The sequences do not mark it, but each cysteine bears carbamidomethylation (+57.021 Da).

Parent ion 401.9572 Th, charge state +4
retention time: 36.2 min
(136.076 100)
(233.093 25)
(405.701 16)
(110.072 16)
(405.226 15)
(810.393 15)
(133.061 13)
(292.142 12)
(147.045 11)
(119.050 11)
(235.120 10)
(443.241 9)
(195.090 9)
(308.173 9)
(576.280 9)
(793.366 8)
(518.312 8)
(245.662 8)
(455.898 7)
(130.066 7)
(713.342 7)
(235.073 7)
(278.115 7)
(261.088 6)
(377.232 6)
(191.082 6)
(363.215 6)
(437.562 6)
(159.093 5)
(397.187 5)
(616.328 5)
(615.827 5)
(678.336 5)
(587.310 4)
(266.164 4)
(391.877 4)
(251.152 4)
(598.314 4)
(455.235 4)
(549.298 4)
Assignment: YNPGHLLPHKWEN (very high)
Formula: C75H105N21O19
Monoisotopic mass: 1603.7896 Da
Mass error: +6.3 ppm
Explained intensity: 76%
Bond coverage: 7 of 12
Taxon: Homo sapiens
Stretches of unproven order: Y1-N2, H5-L7, K10-E12
Identified fragments:
- 110.072: H immonium
- 133.061: y1
- 136.076: Y immonium
- 159.093: W immonium
- 195.090: int(GH)
- 235.120: int(PH)
- 251.152: int(HL)
- 261.088: b2-NH3
- 266.164: int(HK)
- 278.115: b2
- 292.142: int(PGH)
- 308.173: int(GHL)
- 363.215: int(PHK)
- 391.877: y9+++
- 397.187: y6-NH3++
- 405.226: int(PGHL)
- 405.701: y6++
- 443.241: y11+++
- 518.312: int(PGHLL)
- 549.298: int(PHKW)
- 576.280: y4
- 587.310: y9++
- 615.827: y10++
- 616.328: y10++ isotope
- 678.336: int(PHKWE)
- 713.342: y5
- 793.366: y6-NH3
- 810.393: y6

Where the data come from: Sample source (organism): Homo sapiens. Peptides were fragmented with HCD.